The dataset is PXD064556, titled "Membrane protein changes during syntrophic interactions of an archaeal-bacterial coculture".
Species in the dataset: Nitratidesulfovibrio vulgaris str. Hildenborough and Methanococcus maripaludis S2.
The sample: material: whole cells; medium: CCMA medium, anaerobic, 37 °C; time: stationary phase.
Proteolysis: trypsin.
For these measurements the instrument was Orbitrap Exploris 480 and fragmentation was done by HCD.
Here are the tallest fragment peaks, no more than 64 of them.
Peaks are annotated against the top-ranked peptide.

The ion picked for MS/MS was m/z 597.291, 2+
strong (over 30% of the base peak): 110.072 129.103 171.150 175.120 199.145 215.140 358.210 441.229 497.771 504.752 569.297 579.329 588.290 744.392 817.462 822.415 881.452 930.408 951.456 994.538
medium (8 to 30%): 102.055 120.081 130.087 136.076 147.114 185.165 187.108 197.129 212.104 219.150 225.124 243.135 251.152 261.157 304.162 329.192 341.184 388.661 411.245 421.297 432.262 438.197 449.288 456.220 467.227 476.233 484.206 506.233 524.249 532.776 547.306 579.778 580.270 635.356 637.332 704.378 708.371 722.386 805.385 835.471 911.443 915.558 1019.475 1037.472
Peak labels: 175.120 is y1, 329.192 is y3, 911.443 is y9, 456.220 is y9²⁺, 504.752 is y10²⁺, 1019.475 is b11, 524.249 is y5-NH3, 588.290 is prec-H2O²⁺
Sequence: NAPPAAMPDGPR
Assignment confidence: strong, 90%
Next best: none in contention
Mods: none
Chemical formula: C50H80N16O16S
Matched intensity: 16%
Backbone bonds with an ion: 4 of 11
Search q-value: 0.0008
From protein: Uncharacterized protein (DVU_1045, Q72D84)
Position in protein: 6-17
Taxon: Nitratidesulfovibrio vulgaris
Neutral mass: 1192.567 Da
Stretches of unproven order: N1-A2, P4-D9, G10-P11
Further peaks fit a co-eluting peptide: VVIHGESLPNK, 2+, precursor 596.84. Ions: 147.114 is y1, 199.145 is b2, 261.157 is y2, 358.210 is y3, 449.288 is b4, 635.356 is b6, 722.386 is b7, 744.392 is y7, 835.471 is b8, 881.452 is y8, 994.538 is y9